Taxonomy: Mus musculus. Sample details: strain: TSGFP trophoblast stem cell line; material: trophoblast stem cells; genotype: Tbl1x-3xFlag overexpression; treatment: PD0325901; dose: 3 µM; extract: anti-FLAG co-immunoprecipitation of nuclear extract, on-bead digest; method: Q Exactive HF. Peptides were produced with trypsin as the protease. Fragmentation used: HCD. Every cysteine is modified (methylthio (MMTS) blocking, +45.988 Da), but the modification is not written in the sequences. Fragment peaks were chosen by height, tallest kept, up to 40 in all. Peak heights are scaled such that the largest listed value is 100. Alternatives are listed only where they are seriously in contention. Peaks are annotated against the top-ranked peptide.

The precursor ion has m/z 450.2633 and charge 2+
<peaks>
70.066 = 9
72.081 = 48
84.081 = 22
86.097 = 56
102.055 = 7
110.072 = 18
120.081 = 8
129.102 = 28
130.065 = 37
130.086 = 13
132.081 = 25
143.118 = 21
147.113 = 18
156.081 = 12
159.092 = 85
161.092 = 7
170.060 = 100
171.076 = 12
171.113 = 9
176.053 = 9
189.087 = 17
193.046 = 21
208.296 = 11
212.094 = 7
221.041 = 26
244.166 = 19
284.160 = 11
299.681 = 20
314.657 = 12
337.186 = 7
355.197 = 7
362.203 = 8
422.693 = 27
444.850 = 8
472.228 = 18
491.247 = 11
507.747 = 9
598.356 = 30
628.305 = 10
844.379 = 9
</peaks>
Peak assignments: y1 147.113 | y2 244.166 | y6 598.356 | y6(2+) 299.681 | b2 189.087 | y1-H2O 129.102 | y1-NH3 130.086 | b2-H2O 171.076 | b3-H2O 284.160 | a2 161.092 | int PASV 355.197 | imm(P) 70.066 | imm(V) 72.081 | imm(K-NH3) 84.081 | imm(L/I) 86.097
Shortlist:
1) STLPASVPK - 0.98
Modifications: none; Chemical formula: C40H70N10O13; Error: -0.4 ppm; Cleavages seen: 4 of 8; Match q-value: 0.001; Taxon: Mus musculus; Residues whose order the peaks leave open: S1-T2, P4-V7
Probably co-isolated: WCAVSEHENTK/3 at m/z 450.53, with y3 362.203 | y4 491.247 | y5 628.305 | y7 844.379